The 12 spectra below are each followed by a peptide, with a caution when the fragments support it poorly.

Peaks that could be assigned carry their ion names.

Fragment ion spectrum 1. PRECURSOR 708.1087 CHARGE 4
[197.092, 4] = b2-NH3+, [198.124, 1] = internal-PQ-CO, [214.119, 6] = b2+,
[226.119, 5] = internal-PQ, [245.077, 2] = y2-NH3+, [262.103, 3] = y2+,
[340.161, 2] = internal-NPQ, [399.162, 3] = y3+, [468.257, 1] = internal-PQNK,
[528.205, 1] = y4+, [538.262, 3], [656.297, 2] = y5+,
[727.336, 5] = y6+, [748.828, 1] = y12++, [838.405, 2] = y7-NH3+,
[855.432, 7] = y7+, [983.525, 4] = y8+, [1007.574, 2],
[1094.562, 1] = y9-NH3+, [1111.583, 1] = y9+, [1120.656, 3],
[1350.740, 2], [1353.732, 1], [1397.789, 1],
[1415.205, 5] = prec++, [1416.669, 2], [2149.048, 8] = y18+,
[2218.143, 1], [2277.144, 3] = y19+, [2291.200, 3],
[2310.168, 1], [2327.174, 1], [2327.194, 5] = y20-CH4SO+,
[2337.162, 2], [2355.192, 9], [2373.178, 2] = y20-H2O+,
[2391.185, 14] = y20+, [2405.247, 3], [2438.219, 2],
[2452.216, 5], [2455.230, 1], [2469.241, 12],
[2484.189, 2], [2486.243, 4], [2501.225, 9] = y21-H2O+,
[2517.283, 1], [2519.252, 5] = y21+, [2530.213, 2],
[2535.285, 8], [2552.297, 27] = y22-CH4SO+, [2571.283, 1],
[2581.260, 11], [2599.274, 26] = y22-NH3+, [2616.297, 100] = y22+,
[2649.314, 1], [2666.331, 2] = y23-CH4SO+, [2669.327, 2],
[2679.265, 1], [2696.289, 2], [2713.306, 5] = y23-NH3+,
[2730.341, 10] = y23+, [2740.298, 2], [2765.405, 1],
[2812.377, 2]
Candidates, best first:
  VNPQNKAARLQISM[Oxidation]C[Trioxidation]QKKAKEHNE 0.85

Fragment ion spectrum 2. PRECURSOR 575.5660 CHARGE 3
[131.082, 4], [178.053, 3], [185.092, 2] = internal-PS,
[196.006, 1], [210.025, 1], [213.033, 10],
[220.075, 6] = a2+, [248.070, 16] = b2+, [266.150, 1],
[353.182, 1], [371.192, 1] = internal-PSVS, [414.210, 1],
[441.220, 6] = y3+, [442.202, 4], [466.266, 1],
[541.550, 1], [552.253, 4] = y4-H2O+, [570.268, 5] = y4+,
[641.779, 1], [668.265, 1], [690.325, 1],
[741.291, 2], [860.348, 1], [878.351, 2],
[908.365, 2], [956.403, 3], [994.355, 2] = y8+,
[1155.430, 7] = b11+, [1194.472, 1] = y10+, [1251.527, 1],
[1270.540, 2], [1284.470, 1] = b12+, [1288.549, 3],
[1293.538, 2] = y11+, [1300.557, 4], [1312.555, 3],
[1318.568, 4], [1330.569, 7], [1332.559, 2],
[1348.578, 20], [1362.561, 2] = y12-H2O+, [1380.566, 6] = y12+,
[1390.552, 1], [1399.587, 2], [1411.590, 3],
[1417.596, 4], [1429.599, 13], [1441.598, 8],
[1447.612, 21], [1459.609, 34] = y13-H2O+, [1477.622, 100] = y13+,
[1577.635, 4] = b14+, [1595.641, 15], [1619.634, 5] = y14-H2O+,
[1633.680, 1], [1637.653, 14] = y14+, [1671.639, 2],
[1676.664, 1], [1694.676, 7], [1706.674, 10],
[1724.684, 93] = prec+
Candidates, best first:
  SC[Carbamidomethyl]PSVSIPSSDEHRE, carrying a calcium ion in place of two protons (+37.947 Da) at an undetermined site 0.90

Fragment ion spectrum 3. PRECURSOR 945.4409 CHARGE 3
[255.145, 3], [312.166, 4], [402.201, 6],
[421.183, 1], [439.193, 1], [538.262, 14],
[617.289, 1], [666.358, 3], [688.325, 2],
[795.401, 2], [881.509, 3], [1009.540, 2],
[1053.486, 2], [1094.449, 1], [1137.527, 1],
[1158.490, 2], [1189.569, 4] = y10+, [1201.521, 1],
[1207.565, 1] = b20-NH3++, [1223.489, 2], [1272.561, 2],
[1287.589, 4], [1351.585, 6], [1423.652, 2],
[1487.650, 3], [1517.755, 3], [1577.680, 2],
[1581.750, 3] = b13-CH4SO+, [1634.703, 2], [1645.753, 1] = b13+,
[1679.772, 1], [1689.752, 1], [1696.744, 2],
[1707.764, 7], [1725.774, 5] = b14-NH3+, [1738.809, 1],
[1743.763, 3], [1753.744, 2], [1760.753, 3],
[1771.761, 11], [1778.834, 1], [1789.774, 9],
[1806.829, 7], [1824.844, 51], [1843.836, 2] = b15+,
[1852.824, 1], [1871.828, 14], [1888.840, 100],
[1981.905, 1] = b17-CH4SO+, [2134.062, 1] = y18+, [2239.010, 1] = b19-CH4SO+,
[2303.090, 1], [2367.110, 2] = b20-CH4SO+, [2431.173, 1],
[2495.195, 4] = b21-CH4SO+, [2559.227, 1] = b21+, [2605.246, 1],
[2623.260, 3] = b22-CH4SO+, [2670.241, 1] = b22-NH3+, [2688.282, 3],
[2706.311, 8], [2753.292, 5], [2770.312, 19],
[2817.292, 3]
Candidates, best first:
  KMM[Dioxidation]YDQRQKSM[Oxidation]GLPTSDEQKKQE 0.15
  KM[Dioxidation]MYDQRQKSM[Oxidation]GLPTSDEQKKQE 0.15

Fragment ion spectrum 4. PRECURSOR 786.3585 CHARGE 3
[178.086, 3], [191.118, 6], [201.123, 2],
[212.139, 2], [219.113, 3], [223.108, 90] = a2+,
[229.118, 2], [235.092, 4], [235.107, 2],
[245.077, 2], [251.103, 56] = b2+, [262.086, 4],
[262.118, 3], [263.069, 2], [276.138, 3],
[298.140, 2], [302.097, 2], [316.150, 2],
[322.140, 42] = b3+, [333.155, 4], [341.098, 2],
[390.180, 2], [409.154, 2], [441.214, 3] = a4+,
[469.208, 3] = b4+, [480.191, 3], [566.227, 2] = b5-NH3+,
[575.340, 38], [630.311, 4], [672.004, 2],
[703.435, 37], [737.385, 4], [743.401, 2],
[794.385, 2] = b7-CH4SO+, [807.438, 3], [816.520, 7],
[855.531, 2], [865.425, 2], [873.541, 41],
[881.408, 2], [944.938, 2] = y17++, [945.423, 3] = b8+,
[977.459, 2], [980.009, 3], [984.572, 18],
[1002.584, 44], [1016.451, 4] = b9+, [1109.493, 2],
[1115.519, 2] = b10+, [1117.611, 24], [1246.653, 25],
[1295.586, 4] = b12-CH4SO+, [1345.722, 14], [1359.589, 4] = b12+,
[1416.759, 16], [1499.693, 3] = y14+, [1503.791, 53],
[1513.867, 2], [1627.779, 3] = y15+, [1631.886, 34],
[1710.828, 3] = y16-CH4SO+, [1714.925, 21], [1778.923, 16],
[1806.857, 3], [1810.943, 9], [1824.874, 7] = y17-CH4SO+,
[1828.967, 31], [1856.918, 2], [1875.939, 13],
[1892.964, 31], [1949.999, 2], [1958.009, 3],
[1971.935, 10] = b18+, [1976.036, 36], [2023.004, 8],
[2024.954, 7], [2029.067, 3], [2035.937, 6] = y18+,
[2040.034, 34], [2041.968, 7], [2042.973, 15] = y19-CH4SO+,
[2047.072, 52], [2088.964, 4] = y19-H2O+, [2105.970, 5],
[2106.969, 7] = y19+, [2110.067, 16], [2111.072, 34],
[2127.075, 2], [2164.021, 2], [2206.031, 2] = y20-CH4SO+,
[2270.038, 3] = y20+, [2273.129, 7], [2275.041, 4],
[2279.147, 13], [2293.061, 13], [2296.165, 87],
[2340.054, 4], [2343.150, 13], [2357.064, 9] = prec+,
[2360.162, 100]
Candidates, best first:
  SYAFNM[Oxidation]KSAVEDEGLKGKISE with a calcium ion in place of two protons (+37.947 Da); the site is not settled 0.75

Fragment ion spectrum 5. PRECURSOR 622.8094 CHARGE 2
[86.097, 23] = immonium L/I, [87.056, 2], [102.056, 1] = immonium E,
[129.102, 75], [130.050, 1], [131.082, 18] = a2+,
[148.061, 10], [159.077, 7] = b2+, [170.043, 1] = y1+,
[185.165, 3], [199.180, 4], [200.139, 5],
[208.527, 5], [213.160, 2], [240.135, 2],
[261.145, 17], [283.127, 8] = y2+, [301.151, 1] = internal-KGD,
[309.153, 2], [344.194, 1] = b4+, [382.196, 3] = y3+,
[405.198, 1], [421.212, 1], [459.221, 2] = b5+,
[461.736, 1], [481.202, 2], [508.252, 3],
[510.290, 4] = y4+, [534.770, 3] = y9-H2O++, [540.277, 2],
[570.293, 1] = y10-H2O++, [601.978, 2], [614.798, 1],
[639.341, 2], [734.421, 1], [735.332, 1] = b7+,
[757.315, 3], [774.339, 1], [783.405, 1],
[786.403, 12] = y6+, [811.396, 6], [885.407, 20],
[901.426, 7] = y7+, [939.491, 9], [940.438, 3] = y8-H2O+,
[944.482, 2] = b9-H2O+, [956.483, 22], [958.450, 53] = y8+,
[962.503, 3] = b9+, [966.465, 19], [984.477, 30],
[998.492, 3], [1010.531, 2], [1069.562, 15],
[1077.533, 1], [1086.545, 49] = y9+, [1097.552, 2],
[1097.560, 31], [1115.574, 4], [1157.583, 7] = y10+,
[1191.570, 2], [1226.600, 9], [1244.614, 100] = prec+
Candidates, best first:
  SAKGDFEKVLE + a sodium ion in place of a proton (+21.982 Da) (site open) 0.90

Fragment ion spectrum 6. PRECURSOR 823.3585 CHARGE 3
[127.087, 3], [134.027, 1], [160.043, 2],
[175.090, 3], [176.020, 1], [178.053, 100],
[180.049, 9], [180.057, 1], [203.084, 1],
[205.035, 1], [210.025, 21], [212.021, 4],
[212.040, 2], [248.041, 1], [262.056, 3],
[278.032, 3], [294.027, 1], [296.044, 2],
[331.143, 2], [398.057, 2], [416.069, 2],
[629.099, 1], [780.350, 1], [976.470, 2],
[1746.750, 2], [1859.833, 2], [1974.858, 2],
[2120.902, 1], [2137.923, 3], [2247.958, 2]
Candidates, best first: no peptide assigned

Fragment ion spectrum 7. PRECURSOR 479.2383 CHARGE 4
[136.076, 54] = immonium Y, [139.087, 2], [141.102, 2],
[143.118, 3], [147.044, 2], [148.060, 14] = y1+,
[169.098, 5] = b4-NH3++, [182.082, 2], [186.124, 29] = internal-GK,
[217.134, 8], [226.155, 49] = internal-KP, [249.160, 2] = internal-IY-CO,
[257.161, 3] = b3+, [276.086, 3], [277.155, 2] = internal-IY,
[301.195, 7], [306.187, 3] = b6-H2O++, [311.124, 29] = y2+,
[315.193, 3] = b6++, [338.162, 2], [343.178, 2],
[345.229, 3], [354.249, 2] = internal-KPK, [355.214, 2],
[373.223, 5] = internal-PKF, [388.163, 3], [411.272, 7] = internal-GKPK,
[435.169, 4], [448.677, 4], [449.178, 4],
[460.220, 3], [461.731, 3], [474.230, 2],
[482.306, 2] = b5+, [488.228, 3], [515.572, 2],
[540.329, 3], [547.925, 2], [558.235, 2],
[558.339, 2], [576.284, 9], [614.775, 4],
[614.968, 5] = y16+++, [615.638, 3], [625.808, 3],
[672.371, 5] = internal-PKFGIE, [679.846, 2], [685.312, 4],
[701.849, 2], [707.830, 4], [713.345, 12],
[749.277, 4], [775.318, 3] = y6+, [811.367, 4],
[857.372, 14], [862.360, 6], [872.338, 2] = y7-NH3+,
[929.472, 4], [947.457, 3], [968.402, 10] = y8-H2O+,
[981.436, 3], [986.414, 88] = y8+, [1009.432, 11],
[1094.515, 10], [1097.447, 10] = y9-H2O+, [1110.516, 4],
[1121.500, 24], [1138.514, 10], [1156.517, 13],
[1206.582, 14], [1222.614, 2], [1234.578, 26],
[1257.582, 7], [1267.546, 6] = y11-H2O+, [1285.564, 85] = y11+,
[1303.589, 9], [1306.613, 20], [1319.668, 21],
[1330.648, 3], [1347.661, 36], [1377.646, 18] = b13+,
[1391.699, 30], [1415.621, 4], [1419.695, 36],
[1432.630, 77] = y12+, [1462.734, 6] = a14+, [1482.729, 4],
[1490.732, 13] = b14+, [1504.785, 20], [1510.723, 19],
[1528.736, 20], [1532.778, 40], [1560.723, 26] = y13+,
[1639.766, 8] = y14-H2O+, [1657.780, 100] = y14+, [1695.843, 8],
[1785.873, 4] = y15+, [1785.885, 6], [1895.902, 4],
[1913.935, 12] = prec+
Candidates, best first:
  AGKPKFGIEPNAELIYE with a calcium ion in place of two protons (+37.947 Da); the site is not settled 0.90

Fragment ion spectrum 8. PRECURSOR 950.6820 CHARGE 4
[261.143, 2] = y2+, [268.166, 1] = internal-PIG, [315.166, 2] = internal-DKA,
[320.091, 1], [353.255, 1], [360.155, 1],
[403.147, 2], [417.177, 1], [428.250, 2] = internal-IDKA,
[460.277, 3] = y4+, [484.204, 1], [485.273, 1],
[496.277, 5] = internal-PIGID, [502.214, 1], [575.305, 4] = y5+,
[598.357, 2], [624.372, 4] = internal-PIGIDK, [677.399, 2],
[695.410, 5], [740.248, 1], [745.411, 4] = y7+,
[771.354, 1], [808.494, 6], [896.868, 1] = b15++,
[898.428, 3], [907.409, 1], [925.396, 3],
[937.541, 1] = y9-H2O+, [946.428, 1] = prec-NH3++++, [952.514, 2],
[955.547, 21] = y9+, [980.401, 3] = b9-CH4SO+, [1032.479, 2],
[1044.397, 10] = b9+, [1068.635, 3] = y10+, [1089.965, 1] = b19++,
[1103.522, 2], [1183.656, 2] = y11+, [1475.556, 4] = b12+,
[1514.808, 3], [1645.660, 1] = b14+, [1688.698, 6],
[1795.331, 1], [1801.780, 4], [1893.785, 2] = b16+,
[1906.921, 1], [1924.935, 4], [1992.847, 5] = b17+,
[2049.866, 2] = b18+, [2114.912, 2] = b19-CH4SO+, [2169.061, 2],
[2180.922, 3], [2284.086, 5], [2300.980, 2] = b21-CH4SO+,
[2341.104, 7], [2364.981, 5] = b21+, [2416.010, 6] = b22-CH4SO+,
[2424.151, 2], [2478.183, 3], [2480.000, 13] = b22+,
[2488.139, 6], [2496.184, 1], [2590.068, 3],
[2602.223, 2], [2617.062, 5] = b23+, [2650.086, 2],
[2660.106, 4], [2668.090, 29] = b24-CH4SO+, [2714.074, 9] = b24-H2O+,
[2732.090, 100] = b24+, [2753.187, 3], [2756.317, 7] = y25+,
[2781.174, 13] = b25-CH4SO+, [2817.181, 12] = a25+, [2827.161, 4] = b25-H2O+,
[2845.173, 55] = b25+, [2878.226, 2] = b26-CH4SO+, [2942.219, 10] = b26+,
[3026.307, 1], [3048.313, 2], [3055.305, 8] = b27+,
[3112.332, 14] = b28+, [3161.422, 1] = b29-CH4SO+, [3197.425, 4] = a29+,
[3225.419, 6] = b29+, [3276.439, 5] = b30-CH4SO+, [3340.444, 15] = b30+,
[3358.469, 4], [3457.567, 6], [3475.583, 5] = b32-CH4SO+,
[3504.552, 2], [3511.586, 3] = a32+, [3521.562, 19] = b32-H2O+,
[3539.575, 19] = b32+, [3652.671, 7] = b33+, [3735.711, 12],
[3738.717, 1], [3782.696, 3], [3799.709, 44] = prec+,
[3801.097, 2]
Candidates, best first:
  GRC[Trioxidation]GGRM[Oxidation]FDC[Carbamidomethyl]RDVAFTVGEGEDHDIPIGIDKALE 0.80

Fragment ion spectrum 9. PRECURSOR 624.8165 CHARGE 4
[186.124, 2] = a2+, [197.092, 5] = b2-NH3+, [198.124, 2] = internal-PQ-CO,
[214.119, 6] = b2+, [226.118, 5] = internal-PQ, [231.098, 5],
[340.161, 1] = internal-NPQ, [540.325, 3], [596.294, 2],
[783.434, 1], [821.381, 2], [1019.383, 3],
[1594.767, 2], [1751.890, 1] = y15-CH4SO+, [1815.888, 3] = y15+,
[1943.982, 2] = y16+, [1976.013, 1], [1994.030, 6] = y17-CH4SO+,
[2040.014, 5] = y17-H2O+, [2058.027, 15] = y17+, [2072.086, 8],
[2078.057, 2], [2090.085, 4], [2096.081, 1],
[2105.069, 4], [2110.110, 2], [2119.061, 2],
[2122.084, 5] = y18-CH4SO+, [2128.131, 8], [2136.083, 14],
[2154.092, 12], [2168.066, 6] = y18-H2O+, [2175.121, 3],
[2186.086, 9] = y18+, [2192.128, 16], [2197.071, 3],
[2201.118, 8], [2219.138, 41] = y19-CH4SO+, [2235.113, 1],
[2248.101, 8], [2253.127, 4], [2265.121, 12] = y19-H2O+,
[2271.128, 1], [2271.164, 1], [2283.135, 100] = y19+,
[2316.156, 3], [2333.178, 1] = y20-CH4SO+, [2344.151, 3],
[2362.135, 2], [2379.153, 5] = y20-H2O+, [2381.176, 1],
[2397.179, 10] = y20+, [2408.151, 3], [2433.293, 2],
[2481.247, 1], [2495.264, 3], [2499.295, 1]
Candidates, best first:
  VNPQNKAARLQISM[Oxidation]C[Carbamidomethyl]QKKAKE and a calcium ion in place of two protons (+37.947 Da), position not fixed by the fragments 0.40

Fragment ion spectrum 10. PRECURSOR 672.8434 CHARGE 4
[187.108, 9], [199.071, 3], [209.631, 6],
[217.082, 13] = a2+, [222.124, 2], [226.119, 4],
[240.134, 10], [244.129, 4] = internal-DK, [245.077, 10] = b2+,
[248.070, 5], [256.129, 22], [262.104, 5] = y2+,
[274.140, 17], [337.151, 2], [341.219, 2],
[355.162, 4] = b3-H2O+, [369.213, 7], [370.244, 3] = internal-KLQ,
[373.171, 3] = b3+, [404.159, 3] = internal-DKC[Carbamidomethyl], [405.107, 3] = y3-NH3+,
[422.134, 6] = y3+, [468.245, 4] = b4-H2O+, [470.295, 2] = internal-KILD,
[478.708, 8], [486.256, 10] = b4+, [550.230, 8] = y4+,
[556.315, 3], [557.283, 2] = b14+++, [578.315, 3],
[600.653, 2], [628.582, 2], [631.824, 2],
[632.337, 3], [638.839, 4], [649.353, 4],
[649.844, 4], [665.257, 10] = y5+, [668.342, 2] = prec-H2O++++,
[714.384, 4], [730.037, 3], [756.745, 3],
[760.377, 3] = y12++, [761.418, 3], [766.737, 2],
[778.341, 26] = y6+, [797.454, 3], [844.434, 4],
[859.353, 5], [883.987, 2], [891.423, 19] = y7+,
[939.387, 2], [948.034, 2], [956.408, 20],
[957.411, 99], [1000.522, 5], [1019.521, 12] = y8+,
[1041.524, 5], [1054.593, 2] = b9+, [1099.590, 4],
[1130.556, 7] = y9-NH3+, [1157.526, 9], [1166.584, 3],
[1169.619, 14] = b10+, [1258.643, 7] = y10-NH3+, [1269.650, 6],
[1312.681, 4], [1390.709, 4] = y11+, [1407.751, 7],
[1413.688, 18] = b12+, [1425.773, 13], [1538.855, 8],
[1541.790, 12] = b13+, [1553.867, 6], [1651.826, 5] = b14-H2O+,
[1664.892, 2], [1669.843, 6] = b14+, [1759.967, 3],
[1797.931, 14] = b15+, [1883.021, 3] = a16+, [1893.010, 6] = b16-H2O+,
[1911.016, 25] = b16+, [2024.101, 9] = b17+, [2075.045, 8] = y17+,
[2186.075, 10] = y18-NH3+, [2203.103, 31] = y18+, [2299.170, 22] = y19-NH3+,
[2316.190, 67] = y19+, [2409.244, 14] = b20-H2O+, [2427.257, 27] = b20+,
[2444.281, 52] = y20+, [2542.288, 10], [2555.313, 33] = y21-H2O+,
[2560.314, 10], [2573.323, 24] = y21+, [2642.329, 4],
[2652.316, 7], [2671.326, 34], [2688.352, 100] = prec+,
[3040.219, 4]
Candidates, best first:
  DEKLQGK[Dimethyl]INDEDKQKILDKC[Carbamidomethyl]NE 0.85

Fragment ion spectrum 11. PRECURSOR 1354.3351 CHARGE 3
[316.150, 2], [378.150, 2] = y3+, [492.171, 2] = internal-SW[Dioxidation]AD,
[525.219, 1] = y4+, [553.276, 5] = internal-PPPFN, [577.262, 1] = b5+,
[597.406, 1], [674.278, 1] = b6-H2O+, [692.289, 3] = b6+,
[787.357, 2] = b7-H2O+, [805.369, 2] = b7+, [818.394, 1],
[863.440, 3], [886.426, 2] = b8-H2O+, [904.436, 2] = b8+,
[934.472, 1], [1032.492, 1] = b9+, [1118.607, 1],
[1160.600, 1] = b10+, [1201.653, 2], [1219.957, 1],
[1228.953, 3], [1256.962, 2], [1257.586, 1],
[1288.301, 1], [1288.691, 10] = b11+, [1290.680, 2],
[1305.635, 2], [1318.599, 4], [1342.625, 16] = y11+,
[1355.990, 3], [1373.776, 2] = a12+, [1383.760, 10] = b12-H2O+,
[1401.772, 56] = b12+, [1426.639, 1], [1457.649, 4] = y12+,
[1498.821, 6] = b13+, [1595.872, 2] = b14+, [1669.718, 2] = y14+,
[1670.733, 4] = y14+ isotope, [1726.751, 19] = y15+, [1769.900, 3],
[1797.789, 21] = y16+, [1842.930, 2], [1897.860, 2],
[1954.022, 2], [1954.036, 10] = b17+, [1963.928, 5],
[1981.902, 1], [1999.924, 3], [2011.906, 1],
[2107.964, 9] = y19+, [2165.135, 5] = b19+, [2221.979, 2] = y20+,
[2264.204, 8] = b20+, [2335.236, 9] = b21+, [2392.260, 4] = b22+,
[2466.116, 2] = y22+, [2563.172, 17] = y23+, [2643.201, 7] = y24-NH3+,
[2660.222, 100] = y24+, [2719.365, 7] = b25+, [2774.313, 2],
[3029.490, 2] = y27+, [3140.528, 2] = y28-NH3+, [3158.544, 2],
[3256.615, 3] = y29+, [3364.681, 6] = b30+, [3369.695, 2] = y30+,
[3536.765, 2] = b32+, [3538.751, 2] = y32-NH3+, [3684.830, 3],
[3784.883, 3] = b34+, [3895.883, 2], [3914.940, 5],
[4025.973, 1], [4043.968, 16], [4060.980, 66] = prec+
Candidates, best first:
  SLSW[Dioxidation]ADLVQKKIPPPFNPNVAGPDDIRNFDTAFTEE 0.85

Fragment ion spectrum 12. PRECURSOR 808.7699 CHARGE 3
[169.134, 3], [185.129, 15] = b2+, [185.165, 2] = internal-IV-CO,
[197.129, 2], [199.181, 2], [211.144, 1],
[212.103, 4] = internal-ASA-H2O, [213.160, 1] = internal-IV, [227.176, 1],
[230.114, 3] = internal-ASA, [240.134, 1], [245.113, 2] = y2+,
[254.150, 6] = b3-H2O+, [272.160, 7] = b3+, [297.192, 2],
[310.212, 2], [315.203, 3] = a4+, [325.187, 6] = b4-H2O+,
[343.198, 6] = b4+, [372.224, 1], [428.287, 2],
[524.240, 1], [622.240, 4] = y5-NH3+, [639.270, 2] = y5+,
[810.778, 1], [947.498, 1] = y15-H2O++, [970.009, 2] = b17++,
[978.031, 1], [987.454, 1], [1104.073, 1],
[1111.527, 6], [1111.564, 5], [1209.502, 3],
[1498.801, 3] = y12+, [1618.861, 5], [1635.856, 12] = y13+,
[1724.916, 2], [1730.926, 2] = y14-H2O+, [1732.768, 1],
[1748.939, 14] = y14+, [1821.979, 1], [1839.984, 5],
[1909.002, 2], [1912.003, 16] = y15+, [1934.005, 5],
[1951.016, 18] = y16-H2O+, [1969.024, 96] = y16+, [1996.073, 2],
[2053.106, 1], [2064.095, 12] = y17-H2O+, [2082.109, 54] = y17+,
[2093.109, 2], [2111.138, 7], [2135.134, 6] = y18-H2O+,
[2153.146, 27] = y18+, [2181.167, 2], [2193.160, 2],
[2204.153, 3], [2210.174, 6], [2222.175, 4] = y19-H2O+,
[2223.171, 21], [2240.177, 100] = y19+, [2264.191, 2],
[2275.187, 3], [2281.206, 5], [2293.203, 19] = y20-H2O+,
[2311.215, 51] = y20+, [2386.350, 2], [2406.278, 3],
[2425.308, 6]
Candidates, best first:
  IASALGYLHSIKIVYRDLKPE with a calcium ion in place of two protons (+37.947 Da); the site is not settled 0.90

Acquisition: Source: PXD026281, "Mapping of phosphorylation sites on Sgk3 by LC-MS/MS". The biological material was derived from Homo sapiens. Protein cleavage by Glu-C. Source instrument: Q Exactive. These are deconvoluted peaks, so an ion of higher charge, the precursor included, can appear at its 1+ m/z.